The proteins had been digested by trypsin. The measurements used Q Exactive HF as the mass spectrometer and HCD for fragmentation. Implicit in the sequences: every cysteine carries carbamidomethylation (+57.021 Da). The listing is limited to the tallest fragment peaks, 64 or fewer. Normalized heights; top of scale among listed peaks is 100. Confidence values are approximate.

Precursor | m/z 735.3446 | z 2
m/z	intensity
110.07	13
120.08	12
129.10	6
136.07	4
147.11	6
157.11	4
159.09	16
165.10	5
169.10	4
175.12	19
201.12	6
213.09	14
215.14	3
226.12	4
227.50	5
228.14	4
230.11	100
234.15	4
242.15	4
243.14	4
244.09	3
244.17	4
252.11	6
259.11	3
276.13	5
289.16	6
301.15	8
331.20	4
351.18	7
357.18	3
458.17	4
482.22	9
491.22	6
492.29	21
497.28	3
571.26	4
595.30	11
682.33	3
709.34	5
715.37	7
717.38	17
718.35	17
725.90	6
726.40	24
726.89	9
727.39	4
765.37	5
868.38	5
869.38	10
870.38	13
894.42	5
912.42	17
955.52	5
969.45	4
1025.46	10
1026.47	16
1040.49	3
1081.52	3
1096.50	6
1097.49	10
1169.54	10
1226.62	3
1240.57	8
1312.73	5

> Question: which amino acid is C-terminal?
The residue is asparagine (N).

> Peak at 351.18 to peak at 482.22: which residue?
Subtraction gives 131.04, which matches the residue mass of methionine (M) (131.04).

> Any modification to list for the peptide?
No.

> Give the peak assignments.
{"imm H": 110.07, "imm W": 159.09, "int AP": 169.10, "int IS": 201.12, "y2-NH3+": 213.09, "y2+": 230.11, "b2+": 252.11, "y3+": 301.15, "b3+": 351.18, "b4+": 482.22, "b5+": 595.30, "b6+": 682.33, "b7-H2O+": 765.37, "b8-H2O+": 894.42, "b8+": 912.42, "b10+": 1169.54, "b11+": 1240.57}

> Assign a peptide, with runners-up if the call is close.
HNVMISTEWAAPN, 0.99

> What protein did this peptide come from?
Methanethiol oxidase (SELENBP1, Q2KJ32), residues 196 to 208.

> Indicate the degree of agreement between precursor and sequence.
A theoretical m/z of 735.3457 puts the error at -1.5 ppm.

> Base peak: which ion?
m/z 230.11, ion y2+, the last 2 residues (PN), charge 1+.